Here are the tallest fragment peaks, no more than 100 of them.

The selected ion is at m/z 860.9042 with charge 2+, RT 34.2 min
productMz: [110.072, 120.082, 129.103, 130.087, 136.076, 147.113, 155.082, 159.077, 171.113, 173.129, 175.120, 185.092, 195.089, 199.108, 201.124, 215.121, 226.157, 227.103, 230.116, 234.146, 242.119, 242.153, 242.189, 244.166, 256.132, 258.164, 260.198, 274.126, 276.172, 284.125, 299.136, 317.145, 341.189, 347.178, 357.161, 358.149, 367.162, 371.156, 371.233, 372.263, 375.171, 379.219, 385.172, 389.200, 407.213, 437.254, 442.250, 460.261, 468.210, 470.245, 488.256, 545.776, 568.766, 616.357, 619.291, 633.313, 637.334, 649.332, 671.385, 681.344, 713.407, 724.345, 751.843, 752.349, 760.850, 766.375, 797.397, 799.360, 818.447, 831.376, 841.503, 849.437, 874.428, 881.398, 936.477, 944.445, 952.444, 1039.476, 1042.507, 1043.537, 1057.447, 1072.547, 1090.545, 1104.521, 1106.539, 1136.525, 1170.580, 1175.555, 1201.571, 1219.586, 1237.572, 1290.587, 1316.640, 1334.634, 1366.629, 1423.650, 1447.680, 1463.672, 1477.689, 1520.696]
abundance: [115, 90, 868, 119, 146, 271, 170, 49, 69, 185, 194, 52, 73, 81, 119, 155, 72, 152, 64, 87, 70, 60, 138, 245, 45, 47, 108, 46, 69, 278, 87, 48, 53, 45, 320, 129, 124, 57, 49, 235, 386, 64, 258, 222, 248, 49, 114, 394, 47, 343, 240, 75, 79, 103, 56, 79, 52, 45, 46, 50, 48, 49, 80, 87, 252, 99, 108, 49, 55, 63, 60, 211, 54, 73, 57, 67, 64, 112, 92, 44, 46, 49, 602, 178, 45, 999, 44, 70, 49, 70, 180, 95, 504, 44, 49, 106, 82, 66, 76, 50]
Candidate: ISPGETPSADEAEVYR (prob. 99%)
Molecular formula: C73H113N19O29
Error: -0.8 ppm
Cleavages seen: 12 of 15
Residues whose order the peaks leave open: I1-S2, A12-E13, V14-Y15
Peak annotations: y1 at 175.120, y3 at 437.254, y5 at 637.334, y6 at 766.375, y7 at 881.398, y8 at 952.444, y9 at 1039.476, y10 at 1136.525, y10(2+) at 568.766, y11 at 1237.572, y11(2+) at 619.291, y12 at 1366.629, y13 at 1423.650, y14 at 1520.696, y14(2+) at 760.850, b2 at 201.124, y8-NH3(2+) at 468.210, y14-H2O(2+) at 751.843, a2 at 173.129, internal-PSA at 256.132, internal-PGE at 284.125, internal-SPGE at 371.156, internal-PGET at 385.172, imm Y at 136.076, y14-H2O(2+) isotope at 752.349

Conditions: The protease here was trypsin. Fragmentation method: HCD.